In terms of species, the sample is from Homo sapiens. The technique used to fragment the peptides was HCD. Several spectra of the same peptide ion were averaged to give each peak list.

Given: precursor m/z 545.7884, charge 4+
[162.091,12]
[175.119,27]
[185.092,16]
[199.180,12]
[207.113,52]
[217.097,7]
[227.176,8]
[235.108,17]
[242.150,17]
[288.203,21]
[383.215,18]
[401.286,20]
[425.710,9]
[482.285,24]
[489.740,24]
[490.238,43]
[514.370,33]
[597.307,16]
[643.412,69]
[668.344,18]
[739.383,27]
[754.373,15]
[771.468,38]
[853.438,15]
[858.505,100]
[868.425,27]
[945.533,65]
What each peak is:
175.119: y1 +R
288.203: y2 +L
401.286: y3 +I
514.370: y4 +L
643.412: y5 +E
771.468: y6 +Q
858.505: y7 +S
945.533: y8 +S
199.180: int. LI-CO
207.113: int. FS-CO
217.097: int. FS-H2O
227.176: int. LI
235.108: int. FS
Potential peptides:
  NRQAHHTDKFSSQELILR (very strong, 99%)
Modifications: none
Chemical formula: C93H150N32O29
Intensity explained: 63%
Protein match: Protein-glutamine gamma-glutamyltransferase E (TGM3, Q08188)
Protein positions: 16-33
Residues the ladder does not order: N1-F10